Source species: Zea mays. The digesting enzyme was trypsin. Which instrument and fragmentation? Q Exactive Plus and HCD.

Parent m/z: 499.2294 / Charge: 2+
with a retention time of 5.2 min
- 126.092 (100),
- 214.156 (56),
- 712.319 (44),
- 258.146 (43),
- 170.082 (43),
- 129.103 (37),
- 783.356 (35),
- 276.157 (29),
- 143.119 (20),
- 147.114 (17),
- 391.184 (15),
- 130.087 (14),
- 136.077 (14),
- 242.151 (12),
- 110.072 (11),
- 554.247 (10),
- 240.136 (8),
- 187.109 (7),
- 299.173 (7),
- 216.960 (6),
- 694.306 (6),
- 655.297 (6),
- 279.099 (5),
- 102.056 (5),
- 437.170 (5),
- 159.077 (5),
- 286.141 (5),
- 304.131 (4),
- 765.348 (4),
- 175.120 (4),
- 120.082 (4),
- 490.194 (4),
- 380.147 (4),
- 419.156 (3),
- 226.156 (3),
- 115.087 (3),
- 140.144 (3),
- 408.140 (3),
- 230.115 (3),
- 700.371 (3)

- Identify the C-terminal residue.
  K (lysine).

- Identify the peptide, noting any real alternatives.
  K(+86.00)AGTYDEK [0.99]

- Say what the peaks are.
  147.114 y1 | 276.157 y2 | 391.184 y3 | 554.247 y4 | 655.297 y5 | 712.319 y6 | 783.356 y7 | 286.141 b2 | 129.103 y1-H2O | 130.087 y1-NH3 | 694.306 y6-H2O | 765.348 y7-H2O | 187.109 a1 | 258.146 a2 | 159.077 GT internal | 230.115 AGT internal | 279.099 YD internal | 380.147 TYD internal | 408.140 YDE internal | 437.170 GTYD internal | 102.056 imm E | 136.077 imm Y

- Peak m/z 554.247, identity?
  Ion y4 is the peak at m/z 554.247: the last 4 residues (YDEK), charge 1+.

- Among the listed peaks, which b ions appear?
  b2.